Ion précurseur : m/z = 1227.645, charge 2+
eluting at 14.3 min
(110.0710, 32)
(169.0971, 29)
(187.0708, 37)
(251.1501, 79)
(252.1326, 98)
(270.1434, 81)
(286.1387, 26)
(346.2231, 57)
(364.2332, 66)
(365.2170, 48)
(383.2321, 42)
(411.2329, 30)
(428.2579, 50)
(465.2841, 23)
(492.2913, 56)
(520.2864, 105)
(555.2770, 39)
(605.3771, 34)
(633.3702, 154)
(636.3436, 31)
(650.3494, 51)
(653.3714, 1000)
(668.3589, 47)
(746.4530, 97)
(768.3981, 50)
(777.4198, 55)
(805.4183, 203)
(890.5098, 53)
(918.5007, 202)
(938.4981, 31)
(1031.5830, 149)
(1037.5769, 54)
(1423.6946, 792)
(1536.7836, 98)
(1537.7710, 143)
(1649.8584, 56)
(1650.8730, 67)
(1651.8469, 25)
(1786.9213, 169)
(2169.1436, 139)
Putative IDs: {"DAVPATLHLLPC(cam)EVAVDGPAPVGR": 0.99}
Mods: carbamidomethylation on C12
Theoretical neutral mass: 2453.2737 Da
Explained intensity: 90%
Bonds covered: 12 of 23
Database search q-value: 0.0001
Neutral mass: 2453.275 Da
Residues the ladder does not order: D1-A2, P4-T6, P11-E13, A15-V16, G18-A20, P21-R24
Labelled peaks: 110.0710 [immonium H] | 169.0971 [internal PA] | 187.0708 [b2+] | 251.1501 [internal LH] | 252.1326 [internal PAT-H2O] | 270.1434 [internal PAT] | 286.1387 [b3+] | 364.2332 [internal LHL] | 365.2170 [internal PAPV] | 411.2329 [y4-NH3+] | 428.2579 [y4+] | 465.2841 [internal TLHL] | 520.2864 [internal PATLH] | 555.2770 [b6+] | 633.3702 [internal PATLHL] | 636.3436 [y7-NH3+] | 650.3494 [b7-H2O+] | 653.3714 [y7+] | 668.3589 [b7+] | 768.3981 [y8+] | 777.4198 [a8+] | 805.4183 [b8+] | 890.5098 [a9+] | 918.5007 [b9+] | 938.4981 [y10+] | 1031.5830 [b10+] | 1037.5769 [y11+] | 1423.6946 [y14+] | 1536.7836 [y15+] | 1649.8584 [y16+] | 1650.8730 [y16+ isotope] | 1786.9213 [y17+] | 2169.1436 [y21+]

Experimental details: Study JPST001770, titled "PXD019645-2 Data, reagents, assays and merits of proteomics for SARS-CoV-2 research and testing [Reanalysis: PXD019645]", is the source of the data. Proteins were cut into peptides with trypsin. Tandem mass spectra were obtained on Orbitrap Fusion Lumos.